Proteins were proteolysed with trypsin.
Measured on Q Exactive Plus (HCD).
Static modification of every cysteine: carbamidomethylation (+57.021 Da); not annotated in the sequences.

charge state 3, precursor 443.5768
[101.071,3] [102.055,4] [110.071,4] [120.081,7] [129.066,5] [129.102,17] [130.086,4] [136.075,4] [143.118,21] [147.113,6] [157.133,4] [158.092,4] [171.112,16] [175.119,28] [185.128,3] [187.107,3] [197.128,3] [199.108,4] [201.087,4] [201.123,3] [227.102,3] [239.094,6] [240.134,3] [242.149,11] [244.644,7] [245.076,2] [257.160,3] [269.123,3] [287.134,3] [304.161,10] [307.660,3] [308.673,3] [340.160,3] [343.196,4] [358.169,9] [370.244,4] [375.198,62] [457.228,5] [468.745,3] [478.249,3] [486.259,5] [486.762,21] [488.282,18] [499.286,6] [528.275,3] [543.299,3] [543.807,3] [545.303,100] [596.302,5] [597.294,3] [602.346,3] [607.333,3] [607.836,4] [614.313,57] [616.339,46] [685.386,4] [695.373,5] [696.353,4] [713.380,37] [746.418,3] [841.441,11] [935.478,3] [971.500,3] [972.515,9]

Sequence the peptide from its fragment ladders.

Neutral mass 1327.709 Da (precursor m/z 443.5768, 3+).

Reading from the C-terminal end, the y series starts at water plus a proton (19.018):
y1 175.119: +156.101 = R
y2 304.161: +129.042 = E
y3 375.198: +71.037 = A
y4 488.282: +113.084 = L/I
y5 545.303: +57.021 = G
y6 616.339: +71.036 = A
Step from the last y ion to MH+: 712.38 = a stretch that the mass alone does not identify

Reading from the N-terminal end, the b series starts at a proton (1.007):
b2 257.160: +256.153 = possibly K + Q
b3 370.244: +113.084 = L/I
b4 499.286: +129.042 = E
b5 614.313: +115.027 = D
b6 713.380: +99.067 = V
b ion 841.441: +128.061 = possibly Q, or A + G

That gives {256.153}LEDVAGLAER; these steps do not settle the rest. Leu and Ile weigh the same, so both are written L.

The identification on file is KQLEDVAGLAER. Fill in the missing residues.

Gap 256.153 -> KQ (256.154)
Its calculated mass is 1327.710 Da, and the precursor gives 1327.709.

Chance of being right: 0.99
Ions assigned: 101.071 [Q immonium]; 102.055 [E immonium]; 129.066 [internal AG]; 143.118 [internal VA-CO]; 157.133 [internal LA-CO]; 158.092 [y1-NH3]; 171.112 [internal VA]; 175.119 [y1]; 185.128 [internal LA]; 201.087 [internal AE]; 240.134 [b2-NH3]; 242.149 [internal QL]; 244.644 [y4^2+]; 245.076 [internal ED]; 257.160 [b2]; 287.134 [y2-NH3]; 304.161 [y2]; 307.660 [b5^2+]; 308.673 [y6^2+]; 358.169 [y3-NH3]; 370.244 [b3]; 375.198 [y3]; 457.228 [internal LEDV]; 488.282 [y4]; 499.286 [b4]; 528.275 [y5-NH3]; 545.303 [y5]; 596.302 [b5-H2O]; 614.313 [b5]; 616.339 [y6]; 685.386 [a6]; 695.373 [b6-H2O]; 696.353 [b6-NH3]; 713.380 [b6]; 841.441 [b8]